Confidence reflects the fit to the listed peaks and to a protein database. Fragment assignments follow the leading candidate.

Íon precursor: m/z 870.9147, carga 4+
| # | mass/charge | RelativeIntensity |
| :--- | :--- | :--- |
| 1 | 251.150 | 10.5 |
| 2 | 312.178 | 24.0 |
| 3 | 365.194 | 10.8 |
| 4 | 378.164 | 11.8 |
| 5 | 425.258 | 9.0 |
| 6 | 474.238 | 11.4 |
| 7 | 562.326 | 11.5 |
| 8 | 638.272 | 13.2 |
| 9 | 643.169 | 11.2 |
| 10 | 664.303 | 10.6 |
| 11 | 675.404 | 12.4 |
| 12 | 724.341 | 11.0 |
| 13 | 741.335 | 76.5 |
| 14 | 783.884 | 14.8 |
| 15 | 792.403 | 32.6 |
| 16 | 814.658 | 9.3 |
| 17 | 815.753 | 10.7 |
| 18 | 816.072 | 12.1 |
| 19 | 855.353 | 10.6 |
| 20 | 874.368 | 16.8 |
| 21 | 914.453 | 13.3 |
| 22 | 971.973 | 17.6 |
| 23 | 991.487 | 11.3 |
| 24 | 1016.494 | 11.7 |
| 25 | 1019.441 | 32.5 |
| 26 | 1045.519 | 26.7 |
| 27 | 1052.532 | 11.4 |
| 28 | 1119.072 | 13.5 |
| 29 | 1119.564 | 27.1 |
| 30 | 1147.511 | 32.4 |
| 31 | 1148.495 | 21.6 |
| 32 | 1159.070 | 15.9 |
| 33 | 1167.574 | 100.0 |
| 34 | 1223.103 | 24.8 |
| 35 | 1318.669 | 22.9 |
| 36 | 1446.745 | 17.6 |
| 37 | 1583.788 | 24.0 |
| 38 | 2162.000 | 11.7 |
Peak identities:
b2 251.15
y2 312.18
b3 365.19
y3 425.26
y4 562.33
y5 675.40
b6 741.34
y13-NH3++ 783.88
y13++ 792.40
b7-NH3 855.35
y15++ 914.45
y16++ 971.97
b8 1019.44
y17++ 1045.52
y9 1119.56
b9 1147.51
y19-NH3++ 1159.07
y19++ 1167.57
y20-NH3++ 1223.10
y11 1318.67
y12 1446.75
y13 1583.79
Interpretation: HLNFNDMFQPFFDMIHQAQQAMNLHLHR
Assignment confidence: 99%
Modified residues: none | Calculated mass: 3479.6227 Da | Mass error: +2.0 ppm | Matched intensity: 74% | Protein's organism: Equus caballus | Precursor neutral mass: 3479.630 Da | Order not fixed by the main ion series: H1-L2, F4-D6, M7-F8, P10-F11, M14-I15, A18-Q19, Q20-N23, H27-R28

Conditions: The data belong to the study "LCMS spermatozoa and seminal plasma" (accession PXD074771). Material from Equus caballus was analysed. Proteins were subjected to digestion with trypsin. Precursors were fragmented using HCD; instrument: Q Exactive HF.